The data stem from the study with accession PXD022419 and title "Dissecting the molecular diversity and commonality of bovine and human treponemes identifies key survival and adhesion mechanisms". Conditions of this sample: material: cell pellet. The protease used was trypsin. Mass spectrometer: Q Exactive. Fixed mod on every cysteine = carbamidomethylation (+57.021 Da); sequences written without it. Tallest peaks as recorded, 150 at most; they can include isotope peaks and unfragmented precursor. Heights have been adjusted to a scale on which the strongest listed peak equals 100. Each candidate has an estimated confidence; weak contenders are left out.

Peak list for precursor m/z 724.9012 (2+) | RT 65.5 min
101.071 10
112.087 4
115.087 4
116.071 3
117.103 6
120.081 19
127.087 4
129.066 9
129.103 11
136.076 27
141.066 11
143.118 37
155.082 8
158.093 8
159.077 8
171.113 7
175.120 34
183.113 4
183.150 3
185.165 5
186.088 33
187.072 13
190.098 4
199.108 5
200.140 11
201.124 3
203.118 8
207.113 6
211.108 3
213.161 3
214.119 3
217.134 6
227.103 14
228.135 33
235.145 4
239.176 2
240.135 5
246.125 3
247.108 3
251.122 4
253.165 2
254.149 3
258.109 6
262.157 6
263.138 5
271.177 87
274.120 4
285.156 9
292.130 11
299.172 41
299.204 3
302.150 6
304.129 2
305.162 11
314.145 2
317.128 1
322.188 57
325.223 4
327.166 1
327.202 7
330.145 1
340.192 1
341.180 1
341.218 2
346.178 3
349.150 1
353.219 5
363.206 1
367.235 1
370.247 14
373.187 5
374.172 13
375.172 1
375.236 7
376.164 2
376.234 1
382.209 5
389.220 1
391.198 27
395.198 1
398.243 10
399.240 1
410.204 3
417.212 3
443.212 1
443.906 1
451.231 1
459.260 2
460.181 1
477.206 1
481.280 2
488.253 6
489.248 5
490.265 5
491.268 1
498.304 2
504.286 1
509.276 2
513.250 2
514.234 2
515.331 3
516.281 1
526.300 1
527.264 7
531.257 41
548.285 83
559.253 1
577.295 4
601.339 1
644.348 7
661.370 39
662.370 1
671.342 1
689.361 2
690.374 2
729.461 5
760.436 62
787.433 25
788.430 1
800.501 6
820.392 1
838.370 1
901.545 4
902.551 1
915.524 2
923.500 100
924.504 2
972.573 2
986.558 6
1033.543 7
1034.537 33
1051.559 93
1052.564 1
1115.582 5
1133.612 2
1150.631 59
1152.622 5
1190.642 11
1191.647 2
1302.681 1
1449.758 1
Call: AGGIVQYVIPEFR
ID confidence: 99%
Modifications: none
Chemical formula: C68H105N17O18
Calculated monoisotopic mass: 1447.7823 Da
Backbone bonds with an ion: 11 of 12
Observed mass: 1447.788 Da
Order not fixed by the main ion series: A1-G2
Ions assigned: a2+ at 101.071 | immonium R-NH3 at 112.087 | immonium F at 120.081 | b2+ at 129.066 | immonium Y at 136.076 | int(GI-CO) at 143.118 | a3+ at 158.093 | int(GI) at 171.113 | y1+ at 175.120 | int(IV-CO) at 185.165 | b3+ at 186.088 | int(PE-CO) at 199.108 | int(VQ-CO) at 200.140 | int(IV) at 213.161 | int(PE) at 227.103 | int(VQ) at 228.135 | int(YV-CO) at 235.145 | int(YV) at 263.138 | a4+ at 271.177 | int(QY) at 292.130 | b4+ at 299.172 | y2-NH3+ at 305.162 | y2+ at 322.188 | int(GGIV) at 327.202 | int(IVQ) at 341.218 | a5+ at 370.247 | int(PEF) at 374.172 | int(PEF) M+1 at 375.172 | int(VQY) at 391.198 | b5+ at 398.243 | y3+ at 451.231 | a6+ at 498.304 | int(IVQY) at 504.286 | b6-NH3+ at 509.276 | b6+ at 526.300 | y4-NH3+ at 531.257 | y4+ at 548.285 | y5-NH3+ at 644.348 | y5+ at 661.370 | y5+ M+1 at 662.370 | b7+ at 689.361 | y6+ at 760.436 | y7+ at 923.500 | y7+ M+1 at 924.504 | y8-H2O+ at 1033.543 | y8-NH3+ at 1034.537 | y8+ at 1051.559 | y8+ M+1 at 1052.564 | y9-NH3+ at 1133.612 | y9+ at 1150.631
Further peaks fit a co-eluting peptide: ADAYGPFMQGFAKPLSDLSR, charge 3, m/z 724.36; its peaks: b2+ at 187.072 | b3+ at 258.109 | y3+ at 375.236 | y4+ at 490.265 | y5+ at 577.295 | y7+ at 787.433 | y8+ at 915.524 | y13+ at 1449.758